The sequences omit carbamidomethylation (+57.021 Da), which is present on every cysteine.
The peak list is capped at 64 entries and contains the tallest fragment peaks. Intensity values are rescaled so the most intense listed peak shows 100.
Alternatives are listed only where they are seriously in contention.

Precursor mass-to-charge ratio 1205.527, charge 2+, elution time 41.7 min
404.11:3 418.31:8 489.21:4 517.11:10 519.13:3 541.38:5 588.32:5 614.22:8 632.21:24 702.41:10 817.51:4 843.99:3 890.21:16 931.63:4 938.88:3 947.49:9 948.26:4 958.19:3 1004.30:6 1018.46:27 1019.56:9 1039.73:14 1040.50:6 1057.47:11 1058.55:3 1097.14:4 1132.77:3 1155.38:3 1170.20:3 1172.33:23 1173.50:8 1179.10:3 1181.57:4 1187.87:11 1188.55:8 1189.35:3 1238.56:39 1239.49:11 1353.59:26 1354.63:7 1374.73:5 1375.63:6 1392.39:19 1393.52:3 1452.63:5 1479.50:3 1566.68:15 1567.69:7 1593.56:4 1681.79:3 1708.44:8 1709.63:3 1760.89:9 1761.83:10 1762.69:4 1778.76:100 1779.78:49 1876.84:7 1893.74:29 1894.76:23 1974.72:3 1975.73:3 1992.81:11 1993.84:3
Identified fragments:
mz,ion
404.11,b4
418.31,y4
489.21,a5
517.11,b5
588.32,y6
614.22,b6-H2O
632.21,b6
702.41,y7
817.51,y8
890.21,y17++
931.63,y9
947.49,y18++
958.19,b9
1018.46,y10
1019.56,y10 M+1
1039.73,y20++
1057.47,b10
1058.55,b10 M+1
1097.14,y21++
1155.38,b11-NH3
1172.33,b11
1173.50,b11 M+1
1181.57,y11
1238.56,y12
1239.49,y12 M+1
1353.59,y13
1354.63,y13 M+1
1392.39,b13
1393.52,b13 M+1
1452.63,y14
1479.50,b14
1566.68,y15
1567.69,y15 M+1
1593.56,b15
1681.79,y16
1708.44,b16
1709.63,b16 M+1
1778.76,y17
1779.78,y17 M+1
1876.84,y18-NH3
1893.74,y18
1894.76,y18 M+1
1974.72,b19-H2O
1992.81,b19
1993.84,b19 M+1
Possible sequences:
1) GCDAIDPDNVDGYSNDNGIGLTK [0.99]
Formula: C98H152N28O41S
Calculated mass: 2409.0390 Da
Share of listed intensity explained: 86%
Bond coverage: 17 of 22
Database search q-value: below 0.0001
From protein: alpha-galactosidase (BN1708_001584, A0A0G4L416)
Species: Verticillium longisporum
Precursor neutral mass: 2409.039 Da

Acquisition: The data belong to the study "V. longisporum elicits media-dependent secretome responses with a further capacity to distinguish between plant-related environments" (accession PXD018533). Sampled organism(s): Verticillium longisporum. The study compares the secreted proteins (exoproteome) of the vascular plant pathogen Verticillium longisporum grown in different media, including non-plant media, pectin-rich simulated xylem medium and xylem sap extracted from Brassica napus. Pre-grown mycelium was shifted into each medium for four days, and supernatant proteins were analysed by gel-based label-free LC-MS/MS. Recorded for this sample: strain: Vl43; material: culture supernatant (exoproteome); medium: simulated xylem medium; time: 4 days in test medium after 4 days pre-culture. The protease here was trypsin. How were the spectra acquired? On LTQ Orbitrap Velos, using CID. Fragment tolerance: 0.5 m/z.